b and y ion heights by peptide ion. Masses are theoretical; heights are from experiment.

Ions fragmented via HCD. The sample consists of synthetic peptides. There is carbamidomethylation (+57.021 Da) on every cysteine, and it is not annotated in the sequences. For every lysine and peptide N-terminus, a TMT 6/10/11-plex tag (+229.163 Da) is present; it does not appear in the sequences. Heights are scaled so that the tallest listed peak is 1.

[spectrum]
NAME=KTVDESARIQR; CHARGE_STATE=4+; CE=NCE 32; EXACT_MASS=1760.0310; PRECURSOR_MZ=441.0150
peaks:
	(175.119,0.23) [y(1)]
	(294.218,0.05) [b(1)++]
	(303.178,0.09) [y(2)]
	(322.204,0.03) [y(5)++]
	(344.742,0.08) [b(2)++]
	(365.720,0.34) [y(6)++]
	(392.211,0.02) [y(10)+++]
	(394.276,0.08) [b(3)++]
	(416.262,0.16) [y(3)]
	(430.241,0.87) [y(7)++]
	(449.266,0.15) [b(8)+++]
	(451.789,1.00) [b(4)++]
	(486.961,0.03) [b(9)+++]
	(487.754,0.07) [y(8)++]
	(516.310,0.40) [b(5)++]
	(529.647,0.27) [b(10)+++]
	(537.289,0.06) [y(9)++]
	(559.827,0.19) [b(6)++]
	(587.812,0.12) [y(10)++]
	(595.345,0.08) [b(7)++]

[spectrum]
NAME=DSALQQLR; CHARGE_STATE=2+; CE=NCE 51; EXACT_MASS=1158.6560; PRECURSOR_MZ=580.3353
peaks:
	(175.119,0.49) [y(1)]
	(288.203,0.07) [y(2)]
	(345.197,0.28) [b(1)]
	(416.262,0.04) [y(3)]
	(432.229,0.58) [b(2)]
	(503.266,1.00) [b(3)]
	(544.320,0.03) [y(4)]
	(616.350,0.32) [b(4)]
	(657.404,0.02) [y(5)]
	(728.441,0.02) [y(6)]
	(744.409,0.09) [b(5)]
	(815.473,0.09) [y(7)]

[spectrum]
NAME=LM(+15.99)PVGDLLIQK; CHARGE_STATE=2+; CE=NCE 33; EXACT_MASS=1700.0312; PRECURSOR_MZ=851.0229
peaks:
	(343.254,0.83) [b(1)]
	(376.276,1.00) [y(1)]
	(490.290,0.70) [b(2)]
	(504.334,0.62) [y(2)]
	(617.418,0.38) [y(3)]
	(686.411,0.69) [b(4)]
	(730.502,0.25) [y(4)]
	(843.586,0.62) [y(5)]
	(858.459,0.37) [b(6)]
	(971.543,0.10) [b(7)]
	(1015.635,0.28) [y(7)]
	(1084.627,0.17) [b(8)]
	(1197.711,0.13) [b(9)]
	(1211.756,0.76) [y(9)]
	(1325.770,0.11) [b(10)]
	(1358.792,0.08) [y(10)]

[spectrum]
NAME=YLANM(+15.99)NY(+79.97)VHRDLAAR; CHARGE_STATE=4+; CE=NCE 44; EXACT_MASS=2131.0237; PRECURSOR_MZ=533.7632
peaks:
	(175.119,0.50) [y(1)]
	(246.156,0.08) [y(2)]
	(280.160,0.02) [y(7)+++]
	(317.193,0.15) [y(3)]
	(351.206,0.17) [y(6)++]
	(393.234,1.00) [b(1)]
	(394.192,0.01) [y(9)+++]
	(419.736,0.40) [y(7)++]
	(430.277,0.37) [y(4)]
	(469.270,0.21) [y(8)++]
	(506.318,0.81) [b(2)]
	(545.304,0.20) [y(5)]
	(577.355,0.46) [b(3)]
	(590.785,0.19) [y(9)++]
	(647.806,0.11) [y(10)++]
	(653.311,0.03) [b(14)+++]
	(691.398,0.24) [b(4)]
	(701.405,0.01) [y(6)]

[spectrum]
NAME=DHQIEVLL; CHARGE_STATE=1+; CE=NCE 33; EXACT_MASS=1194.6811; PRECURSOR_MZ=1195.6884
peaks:
	(345.197,0.26) [b(1)]
	(482.256,0.33) [b(2)]
	(610.315,0.84) [b(3)]
	(723.399,0.43) [b(4)]
	(851.499,0.04) [y(7)]
	(852.441,1.00) [b(5)]
	(951.510,0.57) [b(6)]
	(1064.594,0.28) [b(7)]

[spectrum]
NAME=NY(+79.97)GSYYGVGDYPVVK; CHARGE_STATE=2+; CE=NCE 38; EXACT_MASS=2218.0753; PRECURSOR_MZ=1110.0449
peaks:
	(344.213,0.38) [b(1)]
	(376.276,1.00) [y(1)]
	(475.344,0.55) [y(2)]
	(574.413,0.06) [y(3)]
	(587.243,0.15) [b(2)]
	(644.264,0.12) [b(3)]
	(671.465,0.60) [y(4)]
	(731.296,0.12) [b(4)]
	(834.529,0.34) [y(5)]
	(894.360,0.13) [b(5)]
	(949.556,0.02) [y(6)]
	(1006.577,0.11) [y(7)]
	(1057.423,0.12) [b(6)]
	(1114.444,0.12) [b(7)]
	(1162.667,0.05) [y(9)]
	(1213.513,0.06) [b(8)]
	(1385.561,0.13) [b(10)]

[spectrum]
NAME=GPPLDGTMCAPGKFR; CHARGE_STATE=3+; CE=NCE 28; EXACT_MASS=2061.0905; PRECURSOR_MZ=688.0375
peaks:
	(175.119,0.12) [y(1)]
	(287.192,0.25) [b(1)]
	(322.187,0.03) [y(2)]
	(384.244,0.06) [b(2)]
	(417.263,0.22) [y(5)++]
	(452.782,0.06) [y(6)++]
	(532.797,0.05) [y(7)++]
	(594.381,0.08) [b(4)]
	(598.318,0.04) [y(8)++]
	(648.841,0.02) [y(9)++]
	(677.352,1.00) [y(10)++]
	(709.408,0.48) [b(5)]
	(734.866,0.05) [y(11)++]
	(766.430,0.05) [b(6)]
	(791.408,0.02) [y(12)++]
	(833.519,0.19) [y(5)]
	(839.934,0.08) [y(13)++]
	(867.477,0.10) [b(7)]
	(870.963,0.02) [b(13)++]
	(888.460,0.23) [y(14)++]
	(904.557,0.06) [y(6)]
	(944.497,0.07) [b(14)++]
	(998.518,0.06) [b(8)]
	(1064.587,0.06) [y(7)]
	(1158.548,0.02) [b(9)]
	(1195.628,0.02) [y(8)]
	(1229.586,0.03) [b(10)]

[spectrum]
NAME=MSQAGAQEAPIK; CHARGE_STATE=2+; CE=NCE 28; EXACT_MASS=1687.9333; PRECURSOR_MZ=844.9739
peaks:
	(361.211,0.37) [b(1)]
	(376.276,0.68) [y(1)]
	(448.243,0.16) [b(2)]
	(576.301,0.28) [b(3)]
	(586.413,1.00) [y(3)]
	(647.338,0.46) [b(4)]
	(657.450,0.48) [y(4)]
	(704.360,0.19) [b(5)]
	(775.397,0.14) [b(6)]
	(786.492,0.18) [y(5)]
	(903.456,0.15) [b(7)]
	(914.551,0.16) [y(6)]
	(1032.498,0.53) [b(8)]
	(1042.609,0.30) [y(8)]
	(1103.535,0.55) [b(9)]
	(1113.646,0.23) [y(9)]
	(1313.672,0.31) [b(11)]
	(1328.737,0.22) [y(11)]

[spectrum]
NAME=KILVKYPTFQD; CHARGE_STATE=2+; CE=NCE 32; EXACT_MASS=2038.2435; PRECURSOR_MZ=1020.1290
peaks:
	(262.103,0.04) [y(2)]
	(409.172,0.05) [y(3)]
	(587.428,0.44) [b(1)]
	(607.272,0.24) [y(5)]
	(635.465,0.64) [b(5)++]
	(700.512,0.22) [b(2)]
	(716.997,1.00) [b(6)++]
	(765.523,0.05) [b(7)++]
	(770.336,0.11) [y(6)]
	(813.596,0.30) [b(3)]
	(816.047,0.47) [b(8)++]
	(889.581,0.31) [b(9)++]
	(912.665,0.30) [b(4)]
	(953.610,0.53) [b(10)++]
	(1127.593,0.16) [y(7)]
	(1226.662,0.09) [y(8)]
	(1269.922,0.15) [b(5)]
	(1339.746,0.08) [y(9)]
	(1432.986,0.10) [b(6)]
	(1452.830,0.06) [y(10)]